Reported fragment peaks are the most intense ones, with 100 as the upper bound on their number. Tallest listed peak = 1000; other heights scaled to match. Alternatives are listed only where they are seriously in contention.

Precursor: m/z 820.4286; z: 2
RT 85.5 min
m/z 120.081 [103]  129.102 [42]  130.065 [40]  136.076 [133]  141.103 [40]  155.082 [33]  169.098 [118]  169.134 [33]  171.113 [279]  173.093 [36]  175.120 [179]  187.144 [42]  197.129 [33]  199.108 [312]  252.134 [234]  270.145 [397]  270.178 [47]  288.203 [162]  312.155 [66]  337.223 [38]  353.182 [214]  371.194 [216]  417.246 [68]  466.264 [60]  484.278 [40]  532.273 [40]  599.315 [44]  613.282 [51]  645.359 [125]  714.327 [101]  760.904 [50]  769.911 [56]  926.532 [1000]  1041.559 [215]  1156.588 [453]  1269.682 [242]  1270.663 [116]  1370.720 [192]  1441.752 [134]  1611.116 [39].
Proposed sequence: TPATIDDPAILDEIR
Certainty: 0.99
PTMs: none; Formula: C71H118N18O26; Mass error: -2.3 ppm; Bonds covered: 12 of 14; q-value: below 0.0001; Protein match: Propionyl-CoA synthetase (Pden_2225, A1B473); Protein's organism: Paracoccus denitrificans; Neutral mass: 1638.843 Da; Order not shown by the fragments: P8-I10
Annotated peaks: y_8 (926.532), y_10 (1156.588), b_3 (270.145), b_2 (199.108), a_2 (171.113), y_11 (1269.682), b_3-H2O (252.134), b_4 (371.194), y_9 (1041.559), b_4-H2O (353.182), y_12 (1370.720), y_1 (175.120), y_2 (288.203), y_13 (1441.752), y_5 (645.359), int. PA (169.098), b_7 (714.327), y_3 (417.246), b_5-H2O (466.264), y_14 2+ (769.911), int. PATIDD (613.282), y_14-H2O 2+ (760.904), y_4 (532.273), b_5 (484.278), int. PA-CO (141.103), int. AT (173.093), int. AT-H2O (155.082)

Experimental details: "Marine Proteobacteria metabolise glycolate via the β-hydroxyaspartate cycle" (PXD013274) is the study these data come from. Source organism: Paracoccus denitrificans PD1222. Sample details: strain: PD1222; material: cells; time: mid-exponential phase; extract: SDS lysate, tryptic peptides (SP3). The digestion used trypsin. For these measurements the instrument was Q Exactive.